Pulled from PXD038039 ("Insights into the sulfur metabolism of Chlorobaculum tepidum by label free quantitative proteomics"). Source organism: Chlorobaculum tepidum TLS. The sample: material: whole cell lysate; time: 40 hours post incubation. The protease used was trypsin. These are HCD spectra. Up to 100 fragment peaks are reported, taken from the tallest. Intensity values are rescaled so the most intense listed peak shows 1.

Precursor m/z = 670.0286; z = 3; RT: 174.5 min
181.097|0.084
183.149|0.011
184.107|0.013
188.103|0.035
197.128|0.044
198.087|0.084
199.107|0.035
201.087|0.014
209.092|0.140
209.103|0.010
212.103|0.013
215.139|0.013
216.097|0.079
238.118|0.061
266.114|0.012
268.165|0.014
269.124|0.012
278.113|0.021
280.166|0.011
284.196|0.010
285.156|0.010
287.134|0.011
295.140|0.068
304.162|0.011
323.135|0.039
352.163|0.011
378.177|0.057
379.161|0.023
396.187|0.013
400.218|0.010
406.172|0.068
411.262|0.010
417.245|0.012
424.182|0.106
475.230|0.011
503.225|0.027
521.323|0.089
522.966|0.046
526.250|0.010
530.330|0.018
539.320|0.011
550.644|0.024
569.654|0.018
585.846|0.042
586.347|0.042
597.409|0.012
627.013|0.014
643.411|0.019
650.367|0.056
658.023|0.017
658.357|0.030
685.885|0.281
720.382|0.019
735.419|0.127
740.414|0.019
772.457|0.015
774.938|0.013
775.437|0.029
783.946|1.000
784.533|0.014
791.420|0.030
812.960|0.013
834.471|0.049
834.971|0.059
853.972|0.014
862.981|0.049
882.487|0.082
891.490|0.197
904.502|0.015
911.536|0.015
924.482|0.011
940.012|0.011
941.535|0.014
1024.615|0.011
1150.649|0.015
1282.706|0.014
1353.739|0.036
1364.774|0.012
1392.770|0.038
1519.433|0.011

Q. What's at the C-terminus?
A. Residue: arginine (R).

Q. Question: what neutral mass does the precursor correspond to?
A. Computed: 2007.064 Da. Method: (m/z − 1.00728) × 3.

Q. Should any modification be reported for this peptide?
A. No modifications to list.

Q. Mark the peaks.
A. y2 at 304.162 | y3 at 417.245 | y4 at 530.330 | y5 at 643.411 | y6 at 772.457 | y8 2+ at 521.323 | y9 2+ at 585.846 | y10 2+ at 650.367 | y11 2+ at 685.885 | y12 2+ at 735.419 | y13 2+ at 783.946 | y14 2+ at 834.471 | y15 2+ at 862.981 | y16 2+ at 891.490 | y17 2+ at 940.012 | y17 3+ at 627.013 | y2-NH3 at 287.134 | y3-NH3 at 400.218 | y7-NH3 at 911.536 | y8-NH3 at 1024.615 | y10-NH3 at 1282.706 | y11-NH3 at 1353.739 | y13-H2O 2+ at 774.938 | y13-NH3 2+ at 775.437 | y15-H2O 2+ at 853.972 | y16-H2O 2+ at 882.487 | b2-H2O at 209.092 | b3-H2O at 266.114 | b4-H2O at 323.135 | b5-H2O at 424.182 | a2 at 199.107 | internal PV at 197.128 | internal GGT-H2O at 198.087 | internal AE at 201.087 | internal PGG at 212.103 | internal GGT at 216.097 | internal PVA at 268.165 | internal PVAEE at 526.250 | y9 2+ M+1 at 586.347 | y14 2+ M+1 at 834.971

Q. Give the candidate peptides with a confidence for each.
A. EPGGTPVAEEIRELLLER, probability 0.99